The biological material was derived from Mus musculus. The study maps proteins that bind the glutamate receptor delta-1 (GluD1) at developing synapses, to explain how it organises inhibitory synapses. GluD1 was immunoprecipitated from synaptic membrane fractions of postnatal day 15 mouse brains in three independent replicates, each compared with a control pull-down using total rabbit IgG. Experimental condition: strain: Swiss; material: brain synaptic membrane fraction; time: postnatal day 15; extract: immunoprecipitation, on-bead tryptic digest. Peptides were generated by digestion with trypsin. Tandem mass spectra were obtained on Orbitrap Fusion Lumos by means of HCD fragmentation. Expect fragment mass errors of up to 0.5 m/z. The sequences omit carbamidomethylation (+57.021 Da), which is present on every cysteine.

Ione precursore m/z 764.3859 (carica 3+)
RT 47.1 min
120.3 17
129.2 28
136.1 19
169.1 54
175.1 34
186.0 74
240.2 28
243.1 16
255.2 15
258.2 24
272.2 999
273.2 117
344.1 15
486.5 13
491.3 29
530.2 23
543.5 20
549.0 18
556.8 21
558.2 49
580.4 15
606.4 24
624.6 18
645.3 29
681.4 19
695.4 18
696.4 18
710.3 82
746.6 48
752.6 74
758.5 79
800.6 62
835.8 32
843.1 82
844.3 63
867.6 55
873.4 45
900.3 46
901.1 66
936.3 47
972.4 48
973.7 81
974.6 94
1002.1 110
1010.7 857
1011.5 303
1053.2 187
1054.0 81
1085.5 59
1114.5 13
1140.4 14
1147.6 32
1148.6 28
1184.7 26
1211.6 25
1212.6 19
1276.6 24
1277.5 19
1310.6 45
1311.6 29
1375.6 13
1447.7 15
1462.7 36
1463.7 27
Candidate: GSIYHSVEGPLAVHGEGITDPR (prob. 99%)
Modifications: none | Formula: C100H155N29O33 | Calculated mass: 2290.1342 Da | Matched intensity: 54% | Bond coverage: 11 of 21 | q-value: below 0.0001 | Protein: Bridge-like lipid transfer protein family member 1 (Bltp1, A2AAE1) | Species: Mus musculus | Observed mass: 2290.136 Da | Order taken from the database: G1-I3, V7-E8, G9-L11, G15-D20
Annotation:
120.3 17 <?>
129.2 28 <?>
136.1 19 <?>
169.1 54 <?>
175.1 34 <y1>
186.0 74 <?>
240.2 28 <b3-H2O>
243.1 16 <?>
255.2 15 <?>
258.2 24 <b3>
272.2 999 <y2>
273.2 117 <?>
344.1 15 <?>
486.5 13 <?>
491.3 29 <y9^2>
530.2 23 <a5>
543.5 20 <?>
549.0 18 <?>
556.8 21 <?>
558.2 49 <b5>
580.4 15 <?>
606.4 24 <b12^2>
624.6 18 <?>
645.3 29 <b6>
681.4 19 <?>
695.4 18 <?>
696.4 18 <?>
710.3 82 <y14^2 or y20-H2O^3>
746.6 48 <?>
752.6 74 <?>
758.5 79 <p-H2O^3>
800.6 62 <?>
835.8 32 <?>
843.1 82 <?>
844.3 63 <?>
867.6 55 <y17^2>
873.4 45 <b8>
900.3 46 <?>
901.1 66 <?>
936.3 47 <y18^2>
972.4 48 <?>
973.7 81 <?>
974.6 94 <?>
1002.1 110 <?>
1010.7 857 <b20^2>
1011.5 303 <?>
1053.2 187 <?>
1054.0 81 <?>
1085.5 59 <?>
1114.5 13 <?>
1140.4 14 <b11>
1147.6 32 <?>
1148.6 28 <?>
1184.7 26 <?>
1211.6 25 <b12>
1212.6 19 <b12 iso1>
1276.6 24 <?>
1277.5 19 <?>
1310.6 45 <b13>
1311.6 29 <b13 iso1>
1375.6 13 <?>
1447.7 15 <b14>
1462.7 36 <?>
1463.7 27 <?>